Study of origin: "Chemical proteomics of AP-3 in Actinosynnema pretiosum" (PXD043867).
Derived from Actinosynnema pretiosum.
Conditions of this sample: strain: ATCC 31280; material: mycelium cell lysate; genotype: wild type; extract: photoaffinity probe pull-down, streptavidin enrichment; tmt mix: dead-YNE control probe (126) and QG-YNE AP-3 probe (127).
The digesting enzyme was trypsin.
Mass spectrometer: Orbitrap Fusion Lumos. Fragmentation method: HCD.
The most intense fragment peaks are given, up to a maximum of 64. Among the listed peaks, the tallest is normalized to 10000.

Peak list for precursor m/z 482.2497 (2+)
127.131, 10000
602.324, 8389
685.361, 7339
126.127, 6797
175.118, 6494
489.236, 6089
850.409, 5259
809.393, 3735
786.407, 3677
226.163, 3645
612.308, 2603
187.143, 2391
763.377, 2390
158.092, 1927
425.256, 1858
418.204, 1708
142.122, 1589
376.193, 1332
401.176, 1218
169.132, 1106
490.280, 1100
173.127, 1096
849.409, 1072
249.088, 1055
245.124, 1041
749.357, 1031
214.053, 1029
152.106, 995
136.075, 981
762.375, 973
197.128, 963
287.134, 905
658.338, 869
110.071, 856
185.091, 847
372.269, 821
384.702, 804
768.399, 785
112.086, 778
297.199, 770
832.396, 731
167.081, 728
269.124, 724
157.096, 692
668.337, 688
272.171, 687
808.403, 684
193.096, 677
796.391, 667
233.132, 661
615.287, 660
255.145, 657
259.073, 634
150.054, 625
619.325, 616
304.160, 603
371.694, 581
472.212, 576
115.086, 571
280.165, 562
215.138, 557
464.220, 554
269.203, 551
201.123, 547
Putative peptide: LTM(ox)LANER [99%]
Modifications: oxidation on M3
Elemental formula: C39H70N12O14S
Monoisotopic mass: 962.4855 Da
Intensity explained: 46%
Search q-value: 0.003
Protein: Trehalose-phosphatase (otsB, A0AA45L1B1)
Organism: Actinosynnema pretiosum
Neutral mass: 962.485 Da
Residues whose order the peaks leave open: none
Peak assignments:
175.118 y1
304.160 y2
418.204 y3
489.236 y4
245.124 y4 2+
602.324 y5
749.357 y6
850.409 y7
215.138 b2
158.092 y1-NH3
287.134 y2-NH3
401.176 y3-NH3
472.212 y4-NH3
685.361 y6-CH4SO
786.407 y7-CH4SO
832.396 y7-H2O
197.128 b2-H2O
187.143 a2
112.086 imm(R-NH3)